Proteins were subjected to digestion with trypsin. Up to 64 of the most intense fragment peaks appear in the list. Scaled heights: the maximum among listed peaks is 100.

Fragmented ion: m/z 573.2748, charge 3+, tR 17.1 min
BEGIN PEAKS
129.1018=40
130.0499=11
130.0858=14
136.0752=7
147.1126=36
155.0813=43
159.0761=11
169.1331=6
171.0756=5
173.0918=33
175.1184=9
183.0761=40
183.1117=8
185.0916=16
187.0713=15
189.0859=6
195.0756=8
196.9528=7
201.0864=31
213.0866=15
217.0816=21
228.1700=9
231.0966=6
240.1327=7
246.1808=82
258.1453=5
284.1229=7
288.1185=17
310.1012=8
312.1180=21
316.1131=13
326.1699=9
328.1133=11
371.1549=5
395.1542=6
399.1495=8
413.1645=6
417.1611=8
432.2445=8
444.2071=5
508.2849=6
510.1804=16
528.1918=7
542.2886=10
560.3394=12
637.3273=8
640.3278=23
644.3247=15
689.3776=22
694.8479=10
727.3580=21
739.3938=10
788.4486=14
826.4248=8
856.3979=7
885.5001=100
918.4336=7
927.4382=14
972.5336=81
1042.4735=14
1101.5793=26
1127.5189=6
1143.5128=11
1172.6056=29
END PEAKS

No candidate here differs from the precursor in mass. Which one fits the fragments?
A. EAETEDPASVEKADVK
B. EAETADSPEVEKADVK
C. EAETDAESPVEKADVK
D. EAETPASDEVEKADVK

Option C. b and y ions matched to peaks: 9 for A, 10 for B, 13 for C and 9 for D.

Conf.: confident, 99%
Fragment matches:
129.1018: y1-H2O
130.0858: y1-NH3
147.1126: y1
159.0761: int. DA-CO
173.0918: a2
183.0761: b2-H2O
185.0916: int. SP
187.0713: int. DA
189.0859: int. TD-CO
201.0864: b2
213.0866: int. ET-H2O
217.0816: int. TD
228.1700: y2-H2O
231.0966: int. ET
240.1327: int. EK-H2O
246.1808: y2
258.1453: int. EK
288.1185: int. TDA
312.1180: b3-H2O
316.1131: int. DAE
326.1699: int. PVE
413.1645: b4-H2O
417.1611: int. AETD
432.2445: y4
444.2071: int. EKAD
528.1918: b5-H2O
542.2886: y10-H2O²⁺
560.3394: y5
640.3278: int. PVEKAD
644.3247: y12²⁺
689.3776: y6
694.8479: y13²⁺
788.4486: y7
885.5001: y8
972.5336: y9
1101.5793: y10
1172.6056: y11